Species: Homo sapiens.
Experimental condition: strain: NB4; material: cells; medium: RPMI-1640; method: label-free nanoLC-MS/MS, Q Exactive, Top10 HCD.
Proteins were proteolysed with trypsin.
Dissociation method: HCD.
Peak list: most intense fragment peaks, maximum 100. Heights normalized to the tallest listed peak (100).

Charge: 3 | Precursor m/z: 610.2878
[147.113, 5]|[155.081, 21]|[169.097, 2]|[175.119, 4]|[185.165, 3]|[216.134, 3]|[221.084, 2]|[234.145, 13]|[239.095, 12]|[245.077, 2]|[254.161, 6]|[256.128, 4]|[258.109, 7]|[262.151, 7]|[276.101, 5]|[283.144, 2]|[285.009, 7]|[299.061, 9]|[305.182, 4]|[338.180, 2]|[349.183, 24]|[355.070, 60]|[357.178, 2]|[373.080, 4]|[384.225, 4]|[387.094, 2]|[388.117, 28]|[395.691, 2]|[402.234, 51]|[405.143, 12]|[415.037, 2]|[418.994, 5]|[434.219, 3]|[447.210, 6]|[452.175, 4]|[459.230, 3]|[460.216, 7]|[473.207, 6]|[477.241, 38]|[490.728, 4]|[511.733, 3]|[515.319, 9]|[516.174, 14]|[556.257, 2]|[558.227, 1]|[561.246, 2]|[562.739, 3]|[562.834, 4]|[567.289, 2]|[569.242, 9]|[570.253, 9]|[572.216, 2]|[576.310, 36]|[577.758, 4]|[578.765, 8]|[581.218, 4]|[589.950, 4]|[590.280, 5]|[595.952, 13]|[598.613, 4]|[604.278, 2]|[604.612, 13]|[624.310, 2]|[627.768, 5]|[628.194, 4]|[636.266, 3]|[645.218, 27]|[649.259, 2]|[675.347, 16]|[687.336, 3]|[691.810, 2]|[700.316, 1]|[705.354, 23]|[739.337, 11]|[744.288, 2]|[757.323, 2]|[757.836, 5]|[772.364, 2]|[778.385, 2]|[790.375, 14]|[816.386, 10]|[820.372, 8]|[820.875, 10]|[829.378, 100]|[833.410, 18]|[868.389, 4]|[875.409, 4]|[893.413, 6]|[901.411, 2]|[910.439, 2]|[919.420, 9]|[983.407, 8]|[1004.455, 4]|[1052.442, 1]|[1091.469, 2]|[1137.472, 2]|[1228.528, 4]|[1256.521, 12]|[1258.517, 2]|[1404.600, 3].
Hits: {"[Carbamyl]-KPRPSEGDEDC[Carbamidomethyl]LPASK": "confident, 99%"}
PTMs: carbamylation on the N-terminus and carbamidomethylation on C11; Formula: C74H121N23O29S; Precursor mass error: -0.3 ppm; Matched intensity: 37%; Organism: Homo sapiens; Neutral mass: 1827.842 Da
Annotation:
147.113 → y1 +K
234.145 → y2 +S
305.182 → y3 +A
402.234 → y4 +P
515.319 → y5 +L
675.347 → y6 +C[Carbamidomethyl]
338.180 → y6²⁺
790.375 → y7 +D
395.691 → y7²⁺
919.420 → y8 +E
460.216 → y8²⁺
1091.469 → y10 +GD
1404.600 → y13 +PSE
829.378 → y15²⁺ +PR
910.439 → b8
577.758 → b10²⁺ +ED
216.134 → y2-H2O
384.225 → y4-H2O
772.364 → y7-H2O
901.411 → y8-H2O
820.372 → y15-H2O²⁺
778.385 → b7-NH3
893.413 → b8-NH3
447.210 → b8-NH3²⁺
511.733 → b9-NH3²⁺
1137.472 → b10-NH3
569.242 → b10-NH3²⁺
649.259 → b11-NH3²⁺
604.612 → prec-NH3³⁺
256.128 → PAS internal
567.289 → PRPSE internal
624.310 → PRPSEG internal
820.875 → y15-H2O²⁺ iso1